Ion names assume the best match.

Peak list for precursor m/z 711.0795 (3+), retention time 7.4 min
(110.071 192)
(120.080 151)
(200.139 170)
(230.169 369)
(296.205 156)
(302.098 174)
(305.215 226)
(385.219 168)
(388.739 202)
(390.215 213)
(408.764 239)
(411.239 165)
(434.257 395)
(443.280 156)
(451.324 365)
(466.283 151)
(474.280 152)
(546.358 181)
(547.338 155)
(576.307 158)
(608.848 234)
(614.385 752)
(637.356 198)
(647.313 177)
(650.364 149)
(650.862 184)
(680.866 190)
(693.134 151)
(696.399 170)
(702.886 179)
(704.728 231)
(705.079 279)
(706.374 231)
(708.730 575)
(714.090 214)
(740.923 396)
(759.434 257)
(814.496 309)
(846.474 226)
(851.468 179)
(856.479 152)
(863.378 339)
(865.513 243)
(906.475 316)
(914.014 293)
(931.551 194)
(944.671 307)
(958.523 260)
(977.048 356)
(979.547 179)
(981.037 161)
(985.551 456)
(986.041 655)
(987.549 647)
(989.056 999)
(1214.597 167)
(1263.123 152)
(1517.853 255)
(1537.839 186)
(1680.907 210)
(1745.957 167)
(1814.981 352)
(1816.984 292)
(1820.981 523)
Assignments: 614.385 is y2, 434.257 is b1, 451.324 is y1, 814.496 is y4, 705.079 is p-H2O³⁺, 759.434 is b11²⁺, 1517.853 is b11, 408.764 is b4²⁺, 608.848 is b8²⁺, 305.215 is tag ion, 1680.907 is b12, 931.551 is b5, 650.862 is b9-NH3²⁺, 702.886 is b10²⁺, 302.098 is internal DEG, 385.219 is internal IRD, 547.338 is b2, 466.283 is b5²⁺, 650.364 is b9-H2O²⁺
Best hit: (+304.21)-ELIRDEGVTSLYK(+304.21)
Posterior probability: 99%
Also possible: -
PTMs: a TMTpro tag on the N-terminus and a TMTpro tag on K13 | Formula: C83[13C]14H161N19[15N]4O29 | Calculated mass: 2130.2182 Da | Precursor mass error: -0.7 ppm | Intensity explained: 28% | Bonds covered: 9 of 12 | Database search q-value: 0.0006 | Source protein: Mitochondrial carnitine/acylcarnitine carrier protein (SLC25A20, O43772) | Location: 255-267 | Order taken from the database: I3-R4, E6-V8

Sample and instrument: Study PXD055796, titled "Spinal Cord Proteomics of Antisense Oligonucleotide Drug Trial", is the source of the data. Biological source: Homo sapiens. Protein cleavage by trypsin. These are HCD spectra acquired on Orbitrap Astral.